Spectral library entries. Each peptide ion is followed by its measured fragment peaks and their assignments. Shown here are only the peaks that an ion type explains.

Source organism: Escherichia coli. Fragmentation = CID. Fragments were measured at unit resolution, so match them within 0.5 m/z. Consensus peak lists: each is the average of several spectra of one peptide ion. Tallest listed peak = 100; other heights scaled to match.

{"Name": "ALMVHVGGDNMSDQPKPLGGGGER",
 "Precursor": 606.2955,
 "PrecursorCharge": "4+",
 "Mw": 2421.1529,
 "mz": [746.90, 649.30, 703.30, 484.50, 563.40, 548.40, 715.00, 886.60, 532.20, 728.60, 784.60],
 "int": [100.00, 22.51, 15.20, 5.62, 5.04, 3.23, 3.19, 2.77, 2.51, 2.26, 2.07],
 "label": ["y22^3", "y13^2", "y21^3", "y10^2", "b11^2", "y11^2", "y14^2", "y18^2", "y6", "b14^2", "y23^3"]}
Certainty: very high